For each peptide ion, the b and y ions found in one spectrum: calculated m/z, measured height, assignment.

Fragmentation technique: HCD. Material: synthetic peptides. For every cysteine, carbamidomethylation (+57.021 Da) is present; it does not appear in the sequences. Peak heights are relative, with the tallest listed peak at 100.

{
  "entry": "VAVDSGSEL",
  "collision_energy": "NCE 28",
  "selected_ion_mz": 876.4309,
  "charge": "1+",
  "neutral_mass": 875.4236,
  "peakList": {"171.113": [100, "b2"], "261.145": [27, "y2"], "270.181": [37, "b3"], "348.177": [23, "y3"], "385.208": [80, "b4"], "405.198": [18, "y4"], "472.240": [53, "b5"], "492.230": [85, "y5"], "529.262": [50, "b6"], "607.257": [75, "y6"], "616.294": [50, "b7"], "706.325": [67, "y7"], "745.336": [86, "b8"], "777.362": [13, "y8"]}
}

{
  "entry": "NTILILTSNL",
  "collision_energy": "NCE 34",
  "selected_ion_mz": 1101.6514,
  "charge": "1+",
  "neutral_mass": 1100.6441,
  "peakList": {"132.102": [1, "y1"], "216.098": [33, "b2"], "246.145": [4, "y2"], "329.182": [100, "b3"], "333.177": [3, "y3"], "434.225": [3, "y4"], "442.266": [88, "b4"], "547.309": [1, "y5"], "555.350": [21, "b5"], "660.393": [1, "y6"], "668.434": [3, "b6"], "769.482": [1, "b7"]}
}

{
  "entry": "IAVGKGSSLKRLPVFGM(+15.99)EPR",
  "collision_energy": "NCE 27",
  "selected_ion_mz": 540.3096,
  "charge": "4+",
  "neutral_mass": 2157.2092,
  "peakList": {"175.119": [3, "y1"], "185.128": [29, "b2"], "272.172": [23, "y2"], "274.628": [1, "y4++"], "284.197": [2, "b3"], "303.139": [2, "y5++"], "307.187": [1, "b7++"], "376.673": [8, "y6++"], "401.214": [3, "y3"], "436.610": [1, "b13+++"], "449.252": [1, "y11+++"], "469.633": [4, "b14+++"], "474.734": [1, "y8++"], "486.947": [1, "y12+++"], "515.957": [1, "y13+++"], "518.656": [4, "b15+++"], "531.276": [4, "y9++"], "537.663": [2, "b16+++"], "548.250": [3, "y4"], "549.343": [1, "b11++"], "563.975": [3, "y15+++"], "586.675": [2, "b17+++"], "605.271": [11, "y5"], "605.885": [1, "b12++"], "606.673": [4, "y16+++"], "609.327": [2, "y10++"], "625.680": [37, "y17+++"], "629.689": [8, "b18+++"], "658.703": [100, "y18+++"], "662.040": [1, "b19+++"], "673.374": [3, "y11++"], "682.382": [82, "y19+++"], "703.946": [7, "b14++"], "729.916": [1, "y12++"], "752.340": [6, "y6"], "773.432": [1, "y13++"], "777.480": [2, "b15++"], "805.991": [1, "b16++"], "816.948": [1, "y14++"], "845.459": [6, "y15++"], "879.508": [1, "b17++"], "938.017": [2, "y17++"], "948.461": [1, "y8"]}
}

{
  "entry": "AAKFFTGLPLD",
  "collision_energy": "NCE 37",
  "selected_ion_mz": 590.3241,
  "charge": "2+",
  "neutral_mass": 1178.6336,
  "peakList": {"134.045": [4, "y1"], "143.081": [3, "b2"], "247.129": [27, "y2"], "271.176": [5, "b3"], "344.182": [100, "y3"], "362.195": [1, "b7++"], "418.245": [12, "b4"], "418.737": [1, "b8++"], "457.266": [2, "y4"], "467.263": [1, "b9++"], "519.287": [1, "y9++"], "565.313": [5, "b5"], "723.382": [18, "b7"], "836.466": [29, "b8"], "933.519": [1, "b9"], "1037.567": [1, "y9"]}
}

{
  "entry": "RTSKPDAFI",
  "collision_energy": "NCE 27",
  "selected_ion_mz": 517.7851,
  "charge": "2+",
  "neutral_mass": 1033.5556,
  "peakList": {"132.102": [28, "y1"], "279.170": [44, "y2"], "343.185": [17, "b6++"], "378.704": [67, "b7++"], "452.238": [100, "b8++"], "473.283": [36, "b4"], "562.287": [17, "y5"], "685.363": [49, "b6"], "756.400": [57, "b7"], "903.468": [13, "b8"]}
}

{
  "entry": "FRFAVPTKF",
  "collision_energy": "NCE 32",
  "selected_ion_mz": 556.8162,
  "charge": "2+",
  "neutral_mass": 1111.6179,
  "peakList": {"166.086": [13, "y1"], "261.645": [1, "b4++"], "294.181": [22, "y2"], "304.177": [3, "b2"], "311.179": [1, "b5++"], "359.705": [5, "b6++"], "395.229": [3, "y3"], "410.229": [1, "b7++"], "451.245": [1, "b3"], "474.277": [4, "b8++"], "483.282": [12, "y8++"], "492.282": [15, "y4"], "522.282": [12, "b4"], "591.350": [1, "y5"], "621.351": [100, "b5"], "718.404": [3, "b6"], "819.451": [58, "b7"], "947.546": [6, "b8"], "965.557": [1, "y8"]}
}

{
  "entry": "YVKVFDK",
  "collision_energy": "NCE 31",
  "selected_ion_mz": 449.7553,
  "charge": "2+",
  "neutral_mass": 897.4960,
  "peakList": {"147.113": [20, "y1"], "262.140": [16, "y2"], "263.139": [15, "b2"], "318.689": [11, "y5++"], "319.189": [2, "b5++"], "368.224": [10, "y6++"], "391.234": [2, "b3"], "409.208": [37, "y3"], "508.277": [42, "y4"], "636.372": [100, "y5"], "637.371": [17, "b5"], "735.440": [29, "y6"], "752.398": [5, "b6"]}
}

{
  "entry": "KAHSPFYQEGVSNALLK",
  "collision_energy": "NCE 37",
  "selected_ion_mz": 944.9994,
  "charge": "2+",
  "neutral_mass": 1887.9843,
  "peakList": {"147.113": [100, "y1"], "200.139": [27, "b2"], "260.197": [100, "y2"], "337.198": [74, "b3"], "373.281": [43, "y3"], "424.230": [81, "b4"], "444.318": [30, "y4"], "480.240": [14, "b8++"], "544.762": [16, "b9++"], "558.361": [21, "y5"], "573.272": [48, "b10++"], "622.807": [42, "b11++"], "645.393": [60, "y6"], "666.323": [18, "b12++"], "723.344": [36, "b13++"], "733.388": [9, "y13++"], "758.863": [56, "b14++"], "801.483": [51, "y8"], "831.415": [31, "b7"], "930.525": [28, "y9"], "959.473": [29, "b8"], "1058.584": [20, "y10"], "1088.516": [32, "b9"], "1145.537": [36, "b10"], "1221.647": [29, "y11"], "1244.606": [42, "b11"], "1445.681": [13, "b13"], "1465.769": [75, "y13"], "1516.718": [12, "b14"], "1552.801": [18, "y14"]}
}

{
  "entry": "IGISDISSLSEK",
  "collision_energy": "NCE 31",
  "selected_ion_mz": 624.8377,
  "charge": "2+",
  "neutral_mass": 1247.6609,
  "peakList": {"147.113": [5, "y1"], "171.113": [22, "b2"], "276.155": [3, "y2"], "284.197": [9, "b3"], "363.187": [16, "y3"], "371.229": [4, "b4"], "476.271": [7, "y4"], "483.243": [1, "y9++"], "486.256": [10, "b5"], "539.785": [3, "y10++"], "563.304": [16, "y5"], "568.296": [1, "y11++"], "599.340": [1, "b6"], "650.336": [45, "y6"], "763.420": [36, "y7"], "773.404": [2, "b8"], "878.447": [29, "y8"], "965.479": [100, "y9"], "1078.563": [14, "y10"], "1135.584": [56, "y11"]}
}

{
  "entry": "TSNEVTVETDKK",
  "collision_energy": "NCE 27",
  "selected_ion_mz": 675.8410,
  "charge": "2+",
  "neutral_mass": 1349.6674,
  "peakList": {"147.113": [8, "y1"], "189.087": [16, "b2"], "275.208": [27, "y2"], "303.130": [9, "b3"], "390.235": [5, "y3"], "432.173": [44, "b4"], "460.258": [1, "y8++"], "491.282": [15, "y4"], "524.780": [3, "y9++"], "531.241": [21, "b5"], "581.801": [60, "y10++"], "620.325": [25, "y5"], "625.317": [24, "y11++"], "632.289": [5, "b6"], "719.393": [22, "y6"], "731.357": [5, "b7"], "820.441": [100, "y7"], "860.400": [2, "b8"], "919.509": [55, "y8"], "1048.552": [21, "y9"], "1076.474": [5, "b10"], "1162.595": [22, "y10"], "1204.569": [2, "b11"], "1249.627": [2, "y11"]}
}

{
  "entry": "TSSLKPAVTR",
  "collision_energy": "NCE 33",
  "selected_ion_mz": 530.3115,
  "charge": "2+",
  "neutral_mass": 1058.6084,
  "peakList": {"175.119": [8, "y1"], "189.087": [6, "b2"], "272.166": [1, "y5++"], "276.119": [9, "b3"], "276.167": [2, "y2"], "336.214": [7, "y6++"], "343.198": [3, "b7++"], "389.203": [6, "b4"], "392.756": [4, "y7++"], "436.272": [14, "y8++"], "446.272": [2, "y4"], "479.788": [13, "y9++"], "517.298": [2, "b5"], "543.325": [100, "y5"], "671.420": [25, "y6"], "784.504": [13, "y7"], "871.536": [9, "y8"]}
}

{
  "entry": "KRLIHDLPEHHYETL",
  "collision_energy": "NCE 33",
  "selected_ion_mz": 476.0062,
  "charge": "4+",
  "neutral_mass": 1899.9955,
  "peakList": {"132.102": [83, "y1"], "233.150": [33, "y2"], "255.157": [1, "b6+++"], "256.189": [1, "b4++"], "285.203": [1, "b2"], "292.852": [1, "b7+++"], "324.719": [48, "b5++"], "382.232": [97, "b6++"], "398.287": [1, "b3"], "413.903": [3, "b10+++"], "438.774": [100, "b7++"], "459.590": [51, "b11+++"], "487.301": [4, "b8++"], "511.371": [5, "b4"], "513.944": [23, "b12+++"], "551.822": [10, "b9++"], "556.958": [54, "b13+++"], "590.641": [10, "b14+++"], "591.641": [2, "y14+++"], "620.352": [47, "b10++"], "648.430": [4, "b5"], "688.881": [17, "b11++"], "763.457": [15, "b6"], "770.413": [2, "b12++"], "834.934": [4, "b13++"], "876.541": [9, "b7"], "1102.637": [2, "b9"]}
}

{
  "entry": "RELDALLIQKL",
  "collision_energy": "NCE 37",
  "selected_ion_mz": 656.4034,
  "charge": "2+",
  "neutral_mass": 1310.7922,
  "peakList": {"132.102": [1, "y1"], "260.197": [30, "y2"], "286.151": [2, "b2"], "293.153": [1, "b5++"], "349.695": [1, "b6++"], "388.255": [4, "y3"], "399.235": [2, "b3"], "406.237": [2, "b7++"], "462.779": [1, "b8++"], "501.340": [2, "y4"], "514.262": [31, "b4"], "585.299": [20, "b5"], "614.424": [1, "y5"], "698.383": [63, "b6"], "811.467": [100, "b7"], "924.551": [42, "b8"], "1052.610": [29, "b9"], "1180.705": [1, "b10"]}
}

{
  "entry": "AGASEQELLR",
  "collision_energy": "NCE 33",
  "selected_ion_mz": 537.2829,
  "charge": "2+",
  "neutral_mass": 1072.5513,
  "peakList": {"129.066": [89, "b2"], "175.119": [56, "y1"], "200.103": [50, "b3"], "287.135": [14, "b4"], "288.203": [45, "y2"], "329.698": [9, "y5++"], "394.219": [4, "y6++"], "401.287": [45, "y3"], "416.178": [6, "b5"], "437.735": [14, "y7++"], "473.254": [4, "y8++"], "501.764": [2, "y9++"], "530.330": [65, "y4"], "544.236": [2, "b6"], "658.388": [100, "y5"], "673.279": [1, "b7"], "786.363": [1, "b8"], "787.431": [57, "y6"], "874.463": [98, "y7"], "899.447": [1, "b9"], "945.500": [19, "y8"], "1002.521": [14, "y9"]}
}